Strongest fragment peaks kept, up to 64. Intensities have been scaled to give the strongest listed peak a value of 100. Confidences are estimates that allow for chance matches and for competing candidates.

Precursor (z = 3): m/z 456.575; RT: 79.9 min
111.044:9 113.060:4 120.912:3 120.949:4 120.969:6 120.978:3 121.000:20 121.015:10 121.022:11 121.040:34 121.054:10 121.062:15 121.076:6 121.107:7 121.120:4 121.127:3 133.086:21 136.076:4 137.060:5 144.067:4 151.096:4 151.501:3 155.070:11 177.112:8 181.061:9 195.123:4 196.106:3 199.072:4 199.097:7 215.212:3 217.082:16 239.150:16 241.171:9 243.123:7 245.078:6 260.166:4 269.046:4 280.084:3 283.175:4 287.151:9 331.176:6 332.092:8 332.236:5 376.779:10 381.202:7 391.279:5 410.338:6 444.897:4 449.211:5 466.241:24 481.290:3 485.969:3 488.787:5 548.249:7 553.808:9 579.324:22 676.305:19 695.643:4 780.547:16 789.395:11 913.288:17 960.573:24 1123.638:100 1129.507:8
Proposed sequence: DEFRQIIQRY 99%
Modifications: none | Elemental formula: C61H94N18O18 | Theoretical neutral mass: 1366.6993 Da | Matched intensity: 35% | Backbone bonds with an ion: 6 of 9 | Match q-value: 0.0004
Matched peaks: y8 at 1123.638 | y3 at 466.241 | y4 at 579.324 | b5 at 676.305 | a2 at 217.082 | b6 at 789.395 | y8-NH3^2+ at 553.808 | b4 at 548.249 | b2 at 245.078 | y7^2+ at 488.787 | y3-NH3 at 449.211 | immonium Y at 136.076

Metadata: Sample organism: Homo sapiens. Sample details: material: primary tumor tissue (colon); clinical group: colorectal signet ring cell carcinoma; extract: HLA class I peptides (W6/32 immunoprecipitation). Protease treatment was omitted before the peptides were measured. The peptides were measured on Orbitrap Ascend.